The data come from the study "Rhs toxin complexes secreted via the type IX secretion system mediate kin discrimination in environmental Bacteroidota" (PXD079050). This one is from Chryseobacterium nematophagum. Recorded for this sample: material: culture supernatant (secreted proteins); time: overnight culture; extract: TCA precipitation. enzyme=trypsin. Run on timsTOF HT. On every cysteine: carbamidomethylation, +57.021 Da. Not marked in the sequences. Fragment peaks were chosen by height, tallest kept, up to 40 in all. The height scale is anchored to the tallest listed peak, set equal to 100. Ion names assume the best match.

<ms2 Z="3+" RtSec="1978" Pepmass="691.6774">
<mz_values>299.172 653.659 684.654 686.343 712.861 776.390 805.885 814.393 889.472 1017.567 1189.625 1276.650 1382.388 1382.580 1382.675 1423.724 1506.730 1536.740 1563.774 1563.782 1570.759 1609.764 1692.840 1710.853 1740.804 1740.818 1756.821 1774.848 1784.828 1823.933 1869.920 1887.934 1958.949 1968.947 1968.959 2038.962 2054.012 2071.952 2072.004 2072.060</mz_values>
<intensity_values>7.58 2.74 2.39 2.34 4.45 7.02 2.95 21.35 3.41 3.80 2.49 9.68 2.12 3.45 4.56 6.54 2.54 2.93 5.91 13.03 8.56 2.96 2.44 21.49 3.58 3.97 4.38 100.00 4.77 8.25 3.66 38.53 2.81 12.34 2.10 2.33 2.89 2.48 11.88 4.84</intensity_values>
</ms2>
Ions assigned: y6 (776.390), y7 +I (889.472), y8 +K (1017.567), y10 +GD (1189.625), y11 +S (1276.650), y12 +F (1423.724), y13 +M(+15.99) (1570.759), y14++ +G (814.393), y15 +F (1774.848), y16 +I (1887.934), y17 +A (1958.949), y17+++ (653.659), b3 +NAI (299.172), y14-CH4SO (1563.782), y14-H2O (1609.764), y14-NH3++ (805.885), y15-CH4SO (1710.853), y15-H2O (1756.821), y16-CH4SO (1823.933), y16-H2O (1869.920)
Best match: NAIFGM(+15.99)FSGDKINETEKR, probability 99%
Modifications: oxidation on M6
Chemical formula: C89H141N25O30S
Calculated monoisotopic mass: 2071.9997 Da
Precursor error: +5.1 ppm
Organism: Chryseobacterium nematophagum
Residues whose order the peaks leave open: G9-D10, N13-R18